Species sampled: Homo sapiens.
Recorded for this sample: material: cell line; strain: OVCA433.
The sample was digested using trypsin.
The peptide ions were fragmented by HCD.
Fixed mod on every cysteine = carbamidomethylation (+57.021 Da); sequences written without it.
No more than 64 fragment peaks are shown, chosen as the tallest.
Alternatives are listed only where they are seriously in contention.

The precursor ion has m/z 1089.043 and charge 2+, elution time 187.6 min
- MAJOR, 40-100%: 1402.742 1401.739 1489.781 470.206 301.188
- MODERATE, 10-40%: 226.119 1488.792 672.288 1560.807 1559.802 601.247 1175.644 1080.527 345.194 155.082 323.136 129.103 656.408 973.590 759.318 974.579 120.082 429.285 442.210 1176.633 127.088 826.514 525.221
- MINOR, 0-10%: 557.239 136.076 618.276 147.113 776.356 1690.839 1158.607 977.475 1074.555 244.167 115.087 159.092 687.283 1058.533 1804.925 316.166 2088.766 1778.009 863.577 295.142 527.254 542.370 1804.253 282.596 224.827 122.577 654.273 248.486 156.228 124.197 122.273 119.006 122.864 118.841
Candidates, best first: {"GPAFNMASPESDFGINLKGPK": "confident, 99%"}
Elemental formula: C97H149N25O30S; Theoretical neutral mass: 2176.0623 Da; Share of listed intensity explained: 70%; Cleavages seen: 16 of 20; Source protein: Neuroblast differentiation-associated protein AHNAK (AHNAK, Q09666); Organism: Homo sapiens
Peak annotations:
mz,ion
120.082,immonium F
127.088,a2
129.103,y1-H2O
147.113,y1
155.082,b2
226.119,b3
244.167,y2
301.188,y3
316.166,internal PAF
429.285,y4
470.206,b5-NH3
542.370,y5
601.247,b6-NH3
618.276,b6
656.408,y6
672.288,b7-NH3
759.318,b8-NH3
826.514,y8
973.590,y9
1080.527,prec-NH3^2
1158.607,y11-NH3
1175.644,y11
1401.739,y13
1402.742,y13 iso1
1488.792,y14
1559.802,y15
1560.807,y15 iso1
1690.839,y16
1804.925,y17